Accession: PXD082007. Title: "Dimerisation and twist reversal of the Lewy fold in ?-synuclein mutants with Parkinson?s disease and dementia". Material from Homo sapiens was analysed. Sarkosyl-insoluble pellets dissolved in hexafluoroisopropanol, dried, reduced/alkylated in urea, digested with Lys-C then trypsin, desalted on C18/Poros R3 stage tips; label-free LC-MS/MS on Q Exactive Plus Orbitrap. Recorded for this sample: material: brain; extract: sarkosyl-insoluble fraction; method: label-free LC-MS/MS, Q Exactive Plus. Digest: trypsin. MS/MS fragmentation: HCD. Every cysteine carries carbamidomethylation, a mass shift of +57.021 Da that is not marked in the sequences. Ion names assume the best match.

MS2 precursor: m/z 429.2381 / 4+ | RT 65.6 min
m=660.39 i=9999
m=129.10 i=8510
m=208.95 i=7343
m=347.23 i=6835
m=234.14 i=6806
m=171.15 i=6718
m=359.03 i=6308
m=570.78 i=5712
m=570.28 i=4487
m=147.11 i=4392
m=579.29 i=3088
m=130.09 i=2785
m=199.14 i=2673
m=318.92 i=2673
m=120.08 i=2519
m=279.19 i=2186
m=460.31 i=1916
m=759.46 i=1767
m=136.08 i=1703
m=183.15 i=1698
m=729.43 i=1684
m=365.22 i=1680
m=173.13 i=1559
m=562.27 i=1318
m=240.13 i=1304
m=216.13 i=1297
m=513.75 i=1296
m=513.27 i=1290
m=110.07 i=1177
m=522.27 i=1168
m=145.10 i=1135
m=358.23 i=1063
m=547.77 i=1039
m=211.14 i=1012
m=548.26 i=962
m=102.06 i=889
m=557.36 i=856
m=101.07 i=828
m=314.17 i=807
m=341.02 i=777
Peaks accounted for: 147.11 -> y1; 234.14 -> y2; 347.23 -> y3; 460.31 -> y4; 557.36 -> y5; 279.19 -> y5^2; 522.27 -> b8^2; 579.29 -> b9^2; 129.10 -> y1-H2O; 130.09 -> y1-NH3; 216.13 -> y2-H2O; 240.13 -> b2-NH3; 120.08 -> b2-H2O^2; 513.75 -> b8-NH3^2; 570.28 -> b9-H2O^2; 570.78 -> b9-NH3^2; 101.07 -> a1; 183.15 -> int. PI-CO; 211.14 -> int. PI; 102.06 -> E immonium
Top hit: QKELERVCNPIISK, highly likely, 90%
Monoisotopic mass: 1712.9243 Da
Backbone bonds with an ion: 6 of 13
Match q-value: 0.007
Source protein: Heat shock-related 70 kDa protein 2 (HSPA2, P54652)
Taxon: Homo sapiens
Measured neutral mass: 1712.923 Da